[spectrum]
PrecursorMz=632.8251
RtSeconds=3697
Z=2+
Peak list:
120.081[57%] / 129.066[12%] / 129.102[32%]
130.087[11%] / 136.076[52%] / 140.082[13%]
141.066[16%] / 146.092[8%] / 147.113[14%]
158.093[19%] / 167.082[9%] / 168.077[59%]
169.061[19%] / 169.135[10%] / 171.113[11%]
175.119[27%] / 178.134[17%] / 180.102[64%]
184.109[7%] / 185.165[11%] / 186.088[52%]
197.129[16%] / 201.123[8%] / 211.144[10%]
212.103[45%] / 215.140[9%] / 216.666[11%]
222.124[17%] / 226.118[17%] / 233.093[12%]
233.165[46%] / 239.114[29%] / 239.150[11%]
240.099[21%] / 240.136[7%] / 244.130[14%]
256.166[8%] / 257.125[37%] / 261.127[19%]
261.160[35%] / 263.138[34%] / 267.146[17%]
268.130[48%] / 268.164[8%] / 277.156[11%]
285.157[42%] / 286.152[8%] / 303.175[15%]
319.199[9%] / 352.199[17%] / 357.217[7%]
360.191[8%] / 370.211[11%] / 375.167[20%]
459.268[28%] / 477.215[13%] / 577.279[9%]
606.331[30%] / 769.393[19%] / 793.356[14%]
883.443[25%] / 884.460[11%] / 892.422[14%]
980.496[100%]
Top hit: QGVPNYFGVQR
Reliability: 99%
Chemical formula: C57H85N17O16 | Cleavages seen: 8 of 10 | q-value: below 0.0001 | Protein: tRNA pseudouridine synthase D (truD, B4F225) | Species: Proteus mirabilis
Explained peaks:
175.119 → y1
303.175 → y2
459.268 → y4
606.331 → y5
769.393 → y6
883.443 → y7
980.496 → y8
186.088 → b2
285.157 → b3
286.152 → y2-NH3
168.077 → b2-H2O
169.061 → b2-NH3
267.146 → b3-H2O
268.130 → b3-NH3
158.093 → a2
169.135 → VP-CO internal
184.109 → PN-CO internal
197.129 → VP internal
212.103 → PN internal
375.167 → PNY internal
120.081 → immonium F
136.076 → immonium Y

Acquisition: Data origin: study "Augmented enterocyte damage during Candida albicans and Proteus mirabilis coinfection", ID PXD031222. Species in the dataset: Candida albicans and Proteus mirabilis HI4320. The digesting enzyme was trypsin. The mass spectrometer used for acquisition was Q Exactive HF.